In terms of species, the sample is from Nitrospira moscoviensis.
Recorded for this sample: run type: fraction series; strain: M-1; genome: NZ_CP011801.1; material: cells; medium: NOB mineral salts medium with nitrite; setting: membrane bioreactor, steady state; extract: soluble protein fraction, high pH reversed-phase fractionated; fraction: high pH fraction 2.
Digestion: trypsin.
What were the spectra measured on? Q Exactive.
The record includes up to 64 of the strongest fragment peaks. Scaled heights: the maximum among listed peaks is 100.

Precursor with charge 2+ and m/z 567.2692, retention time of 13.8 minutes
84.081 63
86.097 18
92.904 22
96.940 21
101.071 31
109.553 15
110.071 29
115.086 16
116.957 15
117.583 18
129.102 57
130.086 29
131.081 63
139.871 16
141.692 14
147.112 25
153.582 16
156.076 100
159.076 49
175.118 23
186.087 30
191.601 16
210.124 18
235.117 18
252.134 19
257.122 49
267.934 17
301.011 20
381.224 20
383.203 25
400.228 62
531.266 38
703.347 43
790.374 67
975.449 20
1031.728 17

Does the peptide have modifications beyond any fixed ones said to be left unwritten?
No modification to report.

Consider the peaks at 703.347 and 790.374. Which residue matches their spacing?
The interval measures 87.027 and matches serine (S), residue mass 87.032.

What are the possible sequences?
- SAGQSTAMPQR [0.99]

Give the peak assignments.
| m/z | ion |
|---|---|
| 101.07 | imm. Q |
| 131.08 | a2 |
| 159.08 | b2 |
| 175.12 | y1 |
| 257.12 | int. AGQ |
| 383.20 | y3-NH3 |
| 400.23 | y3 |
| 531.27 | y4 |
| 703.35 | y6 |
| 790.37 | y7 |
| 975.45 | y9 |

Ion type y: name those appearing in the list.
y1, y3, y4, y6, y7 and y9.

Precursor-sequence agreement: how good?
Against the calculated m/z of 567.2720, the error is -5.0 ppm.

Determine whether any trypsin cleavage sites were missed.
Zero missed sites.

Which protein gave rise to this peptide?
Glycosyl transferase, group 1 (NITMOv2_3379, A0A0K2GFP0), residues 2 to 12.